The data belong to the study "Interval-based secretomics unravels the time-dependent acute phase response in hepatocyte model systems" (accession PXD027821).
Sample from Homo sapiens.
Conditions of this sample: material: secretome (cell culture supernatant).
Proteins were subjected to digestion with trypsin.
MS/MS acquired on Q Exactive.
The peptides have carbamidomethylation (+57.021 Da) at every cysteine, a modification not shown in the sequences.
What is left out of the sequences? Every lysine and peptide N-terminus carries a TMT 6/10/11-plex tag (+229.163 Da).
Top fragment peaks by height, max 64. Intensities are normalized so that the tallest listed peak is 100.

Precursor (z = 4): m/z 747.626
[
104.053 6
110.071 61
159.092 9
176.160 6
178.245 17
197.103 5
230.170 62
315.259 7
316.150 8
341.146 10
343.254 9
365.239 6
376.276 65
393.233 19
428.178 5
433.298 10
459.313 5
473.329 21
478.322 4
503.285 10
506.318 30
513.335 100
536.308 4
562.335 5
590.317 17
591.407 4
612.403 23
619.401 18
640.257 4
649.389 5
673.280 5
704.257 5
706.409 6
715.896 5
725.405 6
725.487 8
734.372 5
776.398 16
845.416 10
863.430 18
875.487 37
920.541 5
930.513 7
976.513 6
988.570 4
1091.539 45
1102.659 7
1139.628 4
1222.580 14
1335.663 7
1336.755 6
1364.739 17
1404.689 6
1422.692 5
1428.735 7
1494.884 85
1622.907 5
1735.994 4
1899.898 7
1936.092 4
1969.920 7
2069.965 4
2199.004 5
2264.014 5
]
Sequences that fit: {"ICSWSLDMLSHPQDSM(+15.99)ELVHK": 0.99}
Modifications: oxidation on M16; Calculated mass: 2986.4757 Da; Cleavages seen: 16 of 20; From protein: Cytoplasmic dynein 1 intermediate chain 2 (DYNC1I2, Q13409); Position in protein: 407-427; Protein's organism: Homo sapiens; Observed mass: 2986.475 Da; Order taken from the database: P12-D14, S15-E17
Peaks accounted for:
[
104.053 6 = Imm-M
110.071 61 = Imm-H
159.092 9 = Imm-W
176.160 6 = none
178.245 17 = none
197.103 5 = none
230.170 62 = cleaved tag
315.259 7 = a1
316.150 8 = internal SLD
341.146 10 = internal PQD
343.254 9 = b1
365.239 6 = none
376.276 65 = y1
393.233 19 = none
428.178 5 = internal PQDS
433.298 10 = none
459.313 5 = none
473.329 21 = none
478.322 4 = none
503.285 10 = b2
506.318 30 = none
513.335 100 = y2
536.308 4 = none
562.335 5 = none
590.317 17 = b3
591.407 4 = none
612.403 23 = y3
619.401 18 = none
640.257 4 = none
649.389 5 = none
673.280 5 = none
704.257 5 = internal PQDSM(+15.99)E
706.409 6 = none
715.896 5 = none
725.405 6 = none
725.487 8 = y4
734.372 5 = none
776.398 16 = b4
845.416 10 = b5-H2O
863.430 18 = b5
875.487 37 = none
920.541 5 = none
930.513 7 = none
976.513 6 = b6
988.570 4 = none
1091.539 45 = b7
1102.659 7 = none
1139.628 4 = y8-CH4SO
1222.580 14 = b8
1335.663 7 = b9
1336.755 6 = none
1364.739 17 = y10-CH4SO
1404.689 6 = b10-H2O
1422.692 5 = b10
1428.735 7 = y10
1494.884 85 = none
1622.907 5 = none
1735.994 4 = none
1899.898 7 = b14
1936.092 4 = none
1969.920 7 = none
2069.965 4 = b16-CH4SO
2199.004 5 = b17-CH4SO
2264.014 5 = none
]